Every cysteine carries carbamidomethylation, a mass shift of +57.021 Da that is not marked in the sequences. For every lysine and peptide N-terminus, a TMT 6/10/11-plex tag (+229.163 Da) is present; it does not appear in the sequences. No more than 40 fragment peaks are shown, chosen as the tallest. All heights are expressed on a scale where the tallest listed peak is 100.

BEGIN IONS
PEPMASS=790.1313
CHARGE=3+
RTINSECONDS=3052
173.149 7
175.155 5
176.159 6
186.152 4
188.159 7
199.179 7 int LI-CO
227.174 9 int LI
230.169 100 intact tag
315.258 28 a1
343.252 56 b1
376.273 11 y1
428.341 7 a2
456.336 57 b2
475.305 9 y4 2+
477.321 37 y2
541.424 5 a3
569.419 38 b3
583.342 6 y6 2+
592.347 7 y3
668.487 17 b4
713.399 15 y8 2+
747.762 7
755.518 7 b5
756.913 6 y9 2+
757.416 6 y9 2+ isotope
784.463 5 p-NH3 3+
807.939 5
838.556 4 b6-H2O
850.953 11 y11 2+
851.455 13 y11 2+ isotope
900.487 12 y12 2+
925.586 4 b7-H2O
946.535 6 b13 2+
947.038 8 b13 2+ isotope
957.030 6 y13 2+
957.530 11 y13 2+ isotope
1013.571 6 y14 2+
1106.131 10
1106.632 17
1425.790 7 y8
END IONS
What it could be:
1. LLIVSTSPYSEKDTK [almost certain, 99%]
PTMs: only the fixed ones | Formula: C99[13C]12H185N20[15N]3O32 | Monoisotopic mass: 2367.3870 Da | Error: -6.3 ppm | Share of listed intensity explained: 88% | Backbone bonds with an ion: 12 of 14 | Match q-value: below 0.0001 | Taxon: Mus musculus

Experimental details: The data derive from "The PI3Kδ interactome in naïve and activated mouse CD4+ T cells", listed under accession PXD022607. The sample was prepared from Mus musculus. Sample details: material: CD4+ T cell blasts; extract: streptavidin affinity purification; mixed: p110δ-AviTag vs control pull-down, unstimulated vs TCR-stimulated. Proteolysis was carried out with trypsin. Which instrument and fragmentation? Q Exactive Plus and HCD.